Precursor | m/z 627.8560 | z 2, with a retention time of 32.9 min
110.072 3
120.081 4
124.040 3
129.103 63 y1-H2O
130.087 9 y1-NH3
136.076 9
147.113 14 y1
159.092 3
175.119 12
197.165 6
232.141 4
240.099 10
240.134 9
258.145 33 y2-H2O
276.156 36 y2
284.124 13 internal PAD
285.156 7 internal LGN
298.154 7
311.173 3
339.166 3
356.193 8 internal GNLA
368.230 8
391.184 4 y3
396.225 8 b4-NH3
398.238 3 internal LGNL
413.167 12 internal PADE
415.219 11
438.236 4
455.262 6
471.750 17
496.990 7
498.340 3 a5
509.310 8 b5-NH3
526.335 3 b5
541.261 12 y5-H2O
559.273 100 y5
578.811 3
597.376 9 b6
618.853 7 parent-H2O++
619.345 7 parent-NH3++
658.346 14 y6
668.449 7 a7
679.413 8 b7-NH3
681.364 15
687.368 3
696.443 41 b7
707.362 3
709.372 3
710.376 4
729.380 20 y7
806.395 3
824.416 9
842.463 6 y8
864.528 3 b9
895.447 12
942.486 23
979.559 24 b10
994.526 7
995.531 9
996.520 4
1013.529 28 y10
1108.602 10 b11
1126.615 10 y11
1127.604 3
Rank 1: KLGNLAVPADEK
Reliability: 99%
Precursor mass error: -0.4 ppm | Explained intensity: 70% | Bond coverage: 9 of 11 | Species: Homo sapiens | Measured neutral mass: 1253.697 Da | Order taken from the database: G3-N4, P8-A9

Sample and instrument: The sample was sourced from Homo sapiens. Enzymatic digestion was performed using trypsin. The technique used to fragment the peptides was HCD.